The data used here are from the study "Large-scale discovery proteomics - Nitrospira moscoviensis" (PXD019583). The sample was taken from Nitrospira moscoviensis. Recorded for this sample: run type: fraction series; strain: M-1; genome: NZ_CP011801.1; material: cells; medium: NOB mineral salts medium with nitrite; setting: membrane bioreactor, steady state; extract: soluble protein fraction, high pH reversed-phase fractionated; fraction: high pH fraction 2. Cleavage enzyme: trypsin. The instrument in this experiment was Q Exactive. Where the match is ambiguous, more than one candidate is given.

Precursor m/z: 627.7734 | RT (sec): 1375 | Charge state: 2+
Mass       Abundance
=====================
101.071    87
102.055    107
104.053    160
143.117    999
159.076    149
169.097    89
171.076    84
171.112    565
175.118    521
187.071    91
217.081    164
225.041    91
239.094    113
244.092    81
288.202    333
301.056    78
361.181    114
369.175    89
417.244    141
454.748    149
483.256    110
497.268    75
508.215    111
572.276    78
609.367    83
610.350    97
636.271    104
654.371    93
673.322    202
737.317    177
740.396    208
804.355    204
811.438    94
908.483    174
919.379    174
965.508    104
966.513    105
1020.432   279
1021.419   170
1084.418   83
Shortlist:
- AVTDMTQM[Oxidation]GER | 0.99
PTMs: oxidation on M8
Calculated mass: 1253.5380 Da
Mass error: -4.6 ppm
Share of listed intensity explained: 58%
Bonds covered: 6 of 10
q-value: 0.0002
Protein match: Ribonuclease PH (rph, A0A0K2GCU8)
Taxon: Nitrospira moscoviensis
Neutral mass: 1253.532 Da
What each peak is: 101.071: imm Q, 102.055: imm E, 104.053: imm M, 143.117: a2+, 159.076: int(GE-CO), 171.112: b2+, 175.118: y1+, 187.071: int(GE), 217.081: int(TD), 361.181: y3+, 369.175: b4-H2O+, 508.215: y4+, 572.276: y5-CH4SO+, 636.271: y5+, 673.322: y6-CH4SO+, 737.317: y6+, 1020.432: y9-CH4SO+